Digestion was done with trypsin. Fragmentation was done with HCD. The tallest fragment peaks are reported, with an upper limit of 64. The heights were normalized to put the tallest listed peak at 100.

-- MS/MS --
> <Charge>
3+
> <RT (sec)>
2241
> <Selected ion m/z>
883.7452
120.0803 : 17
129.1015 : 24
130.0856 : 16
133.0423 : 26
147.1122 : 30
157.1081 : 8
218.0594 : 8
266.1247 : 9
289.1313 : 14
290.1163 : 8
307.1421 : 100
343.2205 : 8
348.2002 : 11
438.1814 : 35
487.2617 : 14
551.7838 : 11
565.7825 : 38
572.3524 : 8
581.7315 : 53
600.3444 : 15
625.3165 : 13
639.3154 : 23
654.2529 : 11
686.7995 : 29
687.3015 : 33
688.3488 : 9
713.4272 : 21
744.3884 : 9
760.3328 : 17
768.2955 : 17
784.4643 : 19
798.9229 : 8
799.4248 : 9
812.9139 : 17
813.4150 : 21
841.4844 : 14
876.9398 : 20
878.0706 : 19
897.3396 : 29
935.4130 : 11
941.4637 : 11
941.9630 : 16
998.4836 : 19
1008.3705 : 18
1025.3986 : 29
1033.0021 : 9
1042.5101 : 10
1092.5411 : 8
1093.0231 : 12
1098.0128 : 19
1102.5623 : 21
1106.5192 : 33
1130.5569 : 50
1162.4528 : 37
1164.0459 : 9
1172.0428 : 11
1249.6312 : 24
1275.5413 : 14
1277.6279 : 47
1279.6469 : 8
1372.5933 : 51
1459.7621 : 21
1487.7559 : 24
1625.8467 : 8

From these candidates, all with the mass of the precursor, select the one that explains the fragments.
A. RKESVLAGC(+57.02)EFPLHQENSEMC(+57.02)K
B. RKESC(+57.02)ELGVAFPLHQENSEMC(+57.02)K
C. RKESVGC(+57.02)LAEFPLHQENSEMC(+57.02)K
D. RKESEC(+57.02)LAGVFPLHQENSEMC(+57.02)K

A
Number of matched b and y ions: 29 for A, 25 for B, 26 for C and 25 for D.

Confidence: 0.99
Interpreted peaks: imm(F) at 120.0803; y1-H2O at 129.1015; y1-NH3 at 130.0856; imm(C(cam)) at 133.0423; y1 at 147.1122; internal-GC(+57.02) at 218.0594; internal-HQ at 266.1247; y2-H2O at 289.1313; y2-NH3 at 290.1163; y2 at 307.1421; internal-PLH at 348.2002; y3 at 438.1814; b10++ at 565.7825; a5 at 572.3524; y9++ at 581.7315; b5 at 600.3444; b11++ at 639.3154; y5 at 654.2529; y11++ at 686.7995; y11++ M+1 at 687.3015; b6 at 713.4272; b13++ at 744.3884; y12++ at 760.3328; y6 at 768.2955; b7 at 784.4643; b14++ at 812.9139; b14++ M+1 at 813.4150; b8 at 841.4844; b15++ at 876.9398; p-NH3+++ at 878.0706; y7 at 897.3396; b16++ at 941.4637; b16++ M+1 at 941.9630; b17++ at 998.4836; y8-NH3 at 1008.3705; y8 at 1025.3986; b18-H2O++ at 1033.0021; b19-NH3++ at 1098.0128; a10 at 1102.5623; b19++ at 1106.5192; b10 at 1130.5569; y9 at 1162.4528; b20++ at 1172.0428; a11 at 1249.6312; y10 at 1275.5413; b11 at 1277.6279; y11 at 1372.5933; a13 at 1459.7621; b13 at 1487.7559